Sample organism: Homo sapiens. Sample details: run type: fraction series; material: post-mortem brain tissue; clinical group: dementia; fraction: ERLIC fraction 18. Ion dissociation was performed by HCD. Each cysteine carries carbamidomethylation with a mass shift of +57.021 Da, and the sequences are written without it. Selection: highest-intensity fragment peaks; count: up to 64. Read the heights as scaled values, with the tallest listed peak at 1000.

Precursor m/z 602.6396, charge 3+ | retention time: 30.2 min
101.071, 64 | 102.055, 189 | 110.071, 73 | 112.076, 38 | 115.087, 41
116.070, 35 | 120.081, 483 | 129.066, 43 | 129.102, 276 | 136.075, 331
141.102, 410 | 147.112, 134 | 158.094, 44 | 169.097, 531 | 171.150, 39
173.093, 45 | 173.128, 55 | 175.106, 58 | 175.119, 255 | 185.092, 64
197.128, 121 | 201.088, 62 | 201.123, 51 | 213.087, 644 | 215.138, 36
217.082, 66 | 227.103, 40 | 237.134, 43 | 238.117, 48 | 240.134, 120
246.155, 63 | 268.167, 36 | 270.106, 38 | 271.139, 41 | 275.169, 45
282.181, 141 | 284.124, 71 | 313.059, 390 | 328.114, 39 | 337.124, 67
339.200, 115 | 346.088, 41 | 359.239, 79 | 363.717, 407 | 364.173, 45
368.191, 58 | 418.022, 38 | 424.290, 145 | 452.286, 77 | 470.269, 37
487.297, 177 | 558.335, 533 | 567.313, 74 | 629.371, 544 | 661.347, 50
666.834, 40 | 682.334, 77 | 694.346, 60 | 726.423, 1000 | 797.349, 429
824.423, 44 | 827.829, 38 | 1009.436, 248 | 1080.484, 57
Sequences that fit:
* PALGLDDDPDAPAAQLAR: very high, 99%
Molecular formula: C77H124N22O28
Calculated monoisotopic mass: 1804.8955 Da
Organism: Homo sapiens
Precursor neutral mass: 1804.897 Da
Interpreted peaks: y7 (726.423) | int DP (213.087) | y6 (629.371) | y5 (558.335) | b2 (169.097) | a2 (141.102) | y7(2+) (363.717) | y1 (175.119) | b10 (1009.436) | y4 (487.297) | a5 (424.290) | b3 (282.181) | int APA (240.134) | b4 (339.200) | y3 (359.239) | b5 (452.286) | b7 (682.334) | b6 (567.313) | int PDA (284.124) | immonium Q (101.071) | int DP-28 (185.092) | y2 (246.155) | int PAAQ (368.191) | b11 (1080.484) | y1-17 (158.094) | int AAQ (271.139) | int DDD (346.088) | int DDP (328.114) | y4-17 (470.269)